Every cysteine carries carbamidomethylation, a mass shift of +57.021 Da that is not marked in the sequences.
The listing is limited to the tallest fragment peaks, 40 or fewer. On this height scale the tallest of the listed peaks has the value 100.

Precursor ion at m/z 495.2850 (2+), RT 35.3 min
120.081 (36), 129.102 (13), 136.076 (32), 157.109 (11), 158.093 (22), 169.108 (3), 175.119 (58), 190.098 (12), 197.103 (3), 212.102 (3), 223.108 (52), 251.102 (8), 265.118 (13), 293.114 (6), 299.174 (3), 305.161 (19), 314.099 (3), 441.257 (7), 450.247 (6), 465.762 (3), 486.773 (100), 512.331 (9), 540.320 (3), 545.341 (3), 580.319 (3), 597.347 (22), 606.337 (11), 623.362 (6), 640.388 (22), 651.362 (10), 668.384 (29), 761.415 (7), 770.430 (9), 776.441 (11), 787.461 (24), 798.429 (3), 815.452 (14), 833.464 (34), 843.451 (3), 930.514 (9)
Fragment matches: {"175.119": "y1", "450.247": "y4", "606.337": "y6", "776.441": "y8", "833.464": "y9", "441.257": "b5", "540.320": "b6", "597.347": "b7", "299.174": "b7++", "668.384": "b8", "815.452": "b9", "157.109": "y1-H2O", "158.093": "y1-NH3", "305.161": "y2-NH3", "197.103": "b2-NH3", "580.319": "b7-NH3", "651.362": "b8-NH3", "798.429": "b9-NH3", "512.331": "a6", "640.388": "a8", "787.461": "a9", "486.773": "precursor-NH3++", "120.081": "imm. F"}
Leading candidate: RGGLGVGAFR (99%)
Modified residues: none
Formula: C43H72N16O11
Intensity explained: 71%
Cleavages seen: 8 of 9
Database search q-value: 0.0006
Order not shown by the fragments: G3-L4

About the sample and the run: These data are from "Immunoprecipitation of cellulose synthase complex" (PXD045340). Organism of origin: Arabidopsis thaliana. Experimental condition: material: seedlings; genotype: expressing LTi6b-GFP; treatment: control bait LTi6b-GFP; time: 10 days old; extract: GFP-Trap immunoprecipitation, on-bead trypsin digest. Protease for the digest: trypsin. MS/MS on Q Exactive, fragmentation by HCD.